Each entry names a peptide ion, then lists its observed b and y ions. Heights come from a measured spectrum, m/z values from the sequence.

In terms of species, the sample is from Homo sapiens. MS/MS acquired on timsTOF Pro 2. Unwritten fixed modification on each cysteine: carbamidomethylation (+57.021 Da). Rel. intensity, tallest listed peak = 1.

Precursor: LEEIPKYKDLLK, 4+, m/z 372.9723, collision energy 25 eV
454.28,0.33 = y7^2
502.81,1.00 = y8^2
616.40,0.66 = y5
623.87,0.98 = y10^2
779.47,0.42 = y6
907.56,0.47 = y7
1004.61,0.20 = y8

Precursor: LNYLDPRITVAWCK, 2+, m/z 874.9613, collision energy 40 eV
228.13,0.70 = b2
307.14,0.53 = y2
391.20,0.32 = b3
493.22,0.23 = y3
564.26,0.31 = y4
619.31,0.89 = b5
663.33,0.13 = y5
877.46,1.00 = y7
1086.59,0.26 = b9
1130.61,0.27 = y9
1185.66,0.64 = b10
1256.70,0.32 = b11
1442.78,0.23 = b12
1635.83,0.30 = y13

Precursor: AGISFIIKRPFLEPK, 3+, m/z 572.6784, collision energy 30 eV
244.17,0.47 = y2
329.18,0.25 = b4
476.25,0.36 = b5
507.81,0.39 = y8^2
564.35,0.44 = y9^2
589.33,0.22 = b6
620.89,0.34 = y10^2
672.41,0.22 = b12^2
694.43,0.58 = y11^2
730.41,0.49 = y6
736.93,0.44 = b13^2
737.94,1.00 = y12^2
794.48,0.42 = y13^2
823.00,0.15 = y14^2
886.51,0.36 = y7
1014.61,0.30 = y8
1127.69,0.29 = y9

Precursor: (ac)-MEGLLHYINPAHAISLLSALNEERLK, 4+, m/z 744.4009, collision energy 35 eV
394.72,0.62 = y6^2
486.78,1.00 = y8^2
530.29,0.57 = y9^2
557.27,0.36 = b9^2
686.89,0.67 = y12^2
709.85,0.60 = b12^2
723.35,0.32 = b6
743.44,0.37 = y13^2
745.37,0.40 = b13^2
778.95,0.54 = y14^2
788.43,0.99 = y6
801.91,0.31 = b14^2
847.48,0.50 = y15^2
886.41,0.29 = b7
901.51,0.22 = y7
901.97,0.46 = b16^2
931.53,0.19 = y17^2
958.51,0.45 = b17^2
972.55,0.26 = y8
999.50,0.40 = b8
1002.02,0.45 = b18^2
1059.58,0.20 = y9
1113.54,0.30 = b9
1126.62,0.27 = y20^2
1195.15,0.50 = y21^2
1281.63,0.28 = b11
1372.78,0.24 = y12
1418.69,0.11 = b12

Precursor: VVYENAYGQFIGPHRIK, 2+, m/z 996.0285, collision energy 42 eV
491.25,1.00 = b4
650.41,0.24 = y5
1095.64,0.52 = y9
1152.66,0.41 = y10
1315.73,0.51 = y11
1500.81,0.50 = y13

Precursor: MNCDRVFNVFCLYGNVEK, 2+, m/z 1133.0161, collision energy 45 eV
546.29,0.12 = y5
677.25,0.60 = b5
709.35,0.74 = y6
923.39,0.83 = b7
982.47,1.00 = y8
1136.50,0.23 = b9